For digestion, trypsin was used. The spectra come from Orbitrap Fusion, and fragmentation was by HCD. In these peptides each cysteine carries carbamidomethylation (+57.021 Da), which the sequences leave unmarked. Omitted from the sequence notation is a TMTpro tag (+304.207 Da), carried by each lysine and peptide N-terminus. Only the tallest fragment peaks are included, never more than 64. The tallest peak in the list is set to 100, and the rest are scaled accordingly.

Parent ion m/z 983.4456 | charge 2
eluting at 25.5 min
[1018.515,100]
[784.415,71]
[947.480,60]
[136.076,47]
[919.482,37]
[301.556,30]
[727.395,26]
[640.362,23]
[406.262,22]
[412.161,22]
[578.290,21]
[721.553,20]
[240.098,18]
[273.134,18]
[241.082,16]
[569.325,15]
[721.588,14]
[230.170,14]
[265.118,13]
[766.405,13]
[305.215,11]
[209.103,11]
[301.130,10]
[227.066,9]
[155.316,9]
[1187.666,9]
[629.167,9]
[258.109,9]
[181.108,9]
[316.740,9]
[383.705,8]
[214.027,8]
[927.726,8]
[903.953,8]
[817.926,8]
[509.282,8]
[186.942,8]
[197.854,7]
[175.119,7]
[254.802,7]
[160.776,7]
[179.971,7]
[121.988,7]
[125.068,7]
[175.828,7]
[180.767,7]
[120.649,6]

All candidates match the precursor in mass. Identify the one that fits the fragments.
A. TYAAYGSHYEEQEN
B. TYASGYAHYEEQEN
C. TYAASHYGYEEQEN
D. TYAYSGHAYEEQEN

Option B: TYASGYAHYEEQEN. b and y ions with a match: 5 for A, 8 for B, 4 for C and 5 for D.

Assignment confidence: firm, 99%
Peak annotations: 136.076 [imm. Y] | 181.108 [internal AH-CO] | 209.103 [internal AH] | 240.098 [internal EQ-H2O] | 258.109 [internal EQ] | 273.134 [internal HY-CO] | 301.130 [internal HY] | 305.215 [intact tag] | 406.262 [b1] | 569.325 [b2] | 578.290 [b8^2+] | 640.362 [b3] | 727.395 [b4] | 766.405 [b5-H2O] | 784.415 [b5] | 919.482 [a6] | 947.480 [b6] | 1018.515 [b7]